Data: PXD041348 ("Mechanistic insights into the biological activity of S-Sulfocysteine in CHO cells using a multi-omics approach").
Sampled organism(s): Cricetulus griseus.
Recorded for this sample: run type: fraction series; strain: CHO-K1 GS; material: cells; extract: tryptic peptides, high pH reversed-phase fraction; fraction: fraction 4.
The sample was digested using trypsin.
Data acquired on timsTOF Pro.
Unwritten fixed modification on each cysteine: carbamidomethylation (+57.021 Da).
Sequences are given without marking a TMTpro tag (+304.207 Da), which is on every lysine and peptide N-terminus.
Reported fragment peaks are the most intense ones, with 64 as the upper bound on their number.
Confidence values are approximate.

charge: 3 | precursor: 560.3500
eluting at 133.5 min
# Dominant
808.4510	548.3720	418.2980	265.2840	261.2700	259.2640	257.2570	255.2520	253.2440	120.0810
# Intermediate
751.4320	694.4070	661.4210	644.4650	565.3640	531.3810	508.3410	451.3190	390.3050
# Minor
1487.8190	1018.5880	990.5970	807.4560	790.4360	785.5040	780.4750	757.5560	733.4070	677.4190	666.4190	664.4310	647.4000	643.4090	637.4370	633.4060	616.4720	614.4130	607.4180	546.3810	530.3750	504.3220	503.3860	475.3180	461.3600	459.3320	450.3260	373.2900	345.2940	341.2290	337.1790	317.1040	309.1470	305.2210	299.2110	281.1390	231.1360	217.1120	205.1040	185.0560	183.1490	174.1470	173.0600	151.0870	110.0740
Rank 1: IFEGGPILPK
Assignment confidence: 99%
Also possible: none
Modified residues: only the fixed ones | Molecular formula: C68[13C]14H133N13[15N]4O19 | Monoisotopic mass: 1678.0315 Da | Mass error: -2.0 ppm | Matched intensity: 21% | Bonds covered: 8 of 9 | Source protein: Targeting protein for Xklp2 isoform X1 (Tpx2, A0A9J7G6C5)
Ions assigned: 808.4510 [b5], 418.2980 [b1], 548.3720 [y2], 120.0810 [imm. F], 565.3640 [b2], 451.3190 [y1], 390.3050 [a1], 751.4320 [b4], 694.4070 [b3], 790.4360 [b5-H2O], 990.5970 [a7], 666.4190 [a3], 1018.5880 [b7]